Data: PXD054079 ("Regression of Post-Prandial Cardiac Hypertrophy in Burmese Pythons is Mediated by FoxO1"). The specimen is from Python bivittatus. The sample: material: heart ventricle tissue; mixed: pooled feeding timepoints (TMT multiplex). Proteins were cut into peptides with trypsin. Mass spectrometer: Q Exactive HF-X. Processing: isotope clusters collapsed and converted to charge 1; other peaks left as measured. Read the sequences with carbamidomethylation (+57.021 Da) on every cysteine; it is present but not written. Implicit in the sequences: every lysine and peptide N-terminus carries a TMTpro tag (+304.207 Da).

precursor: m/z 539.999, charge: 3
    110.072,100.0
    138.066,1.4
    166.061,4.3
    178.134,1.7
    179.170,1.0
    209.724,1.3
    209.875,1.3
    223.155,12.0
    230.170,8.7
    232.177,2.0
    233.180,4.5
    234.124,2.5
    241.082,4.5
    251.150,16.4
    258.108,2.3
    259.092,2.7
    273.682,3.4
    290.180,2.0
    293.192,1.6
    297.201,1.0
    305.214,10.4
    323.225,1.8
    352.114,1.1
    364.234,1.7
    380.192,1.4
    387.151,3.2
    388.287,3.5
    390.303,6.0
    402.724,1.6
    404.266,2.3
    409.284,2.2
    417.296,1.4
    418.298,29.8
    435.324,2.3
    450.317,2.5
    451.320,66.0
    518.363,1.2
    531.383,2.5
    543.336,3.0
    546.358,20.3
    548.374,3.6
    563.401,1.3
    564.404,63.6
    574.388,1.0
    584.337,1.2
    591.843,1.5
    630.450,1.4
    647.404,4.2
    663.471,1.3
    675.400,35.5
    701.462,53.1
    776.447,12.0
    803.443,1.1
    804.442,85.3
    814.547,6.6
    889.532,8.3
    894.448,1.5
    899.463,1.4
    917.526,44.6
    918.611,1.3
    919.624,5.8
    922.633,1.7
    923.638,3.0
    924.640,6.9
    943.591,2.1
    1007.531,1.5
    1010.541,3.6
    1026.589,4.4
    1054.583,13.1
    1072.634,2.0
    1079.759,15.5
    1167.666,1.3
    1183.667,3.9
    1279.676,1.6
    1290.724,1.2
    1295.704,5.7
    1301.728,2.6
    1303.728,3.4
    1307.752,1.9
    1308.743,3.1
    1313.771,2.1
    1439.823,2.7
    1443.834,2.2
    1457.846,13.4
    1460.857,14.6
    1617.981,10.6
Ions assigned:
110.072 → immonium H
223.155 → int IH-CO
241.082 → int EE-H2O
251.150 → int IH
258.108 → int QE
259.092 → int EE
305.214 → tag ion
364.234 → int IHL
380.192 → int EIH
387.151 → int QEE
390.303 → a1
418.298 → b1
451.320 → y1
518.363 → a2
546.358 → b2
564.404 → y2
584.337 → b7++
591.843 → y7-H2O++
647.404 → a3
675.400 → b3
701.462 → y3
776.447 → a4
804.442 → b4
814.547 → y4
889.532 → a5
917.526 → b5
943.591 → y5
1026.589 → a6
1054.583 → b6
1072.634 → y6
1167.666 → b7
1183.667 → y7-NH3
1617.981 → p
Peptide: LQEEIHLK (99%)
Chemical formula: C61[13C]14H126N14[15N]4O20; Calculated monoisotopic mass: 1616.9747 Da; Bond coverage: 7 of 7; Protein match: Desmin (DES, A0A9F2KTA2)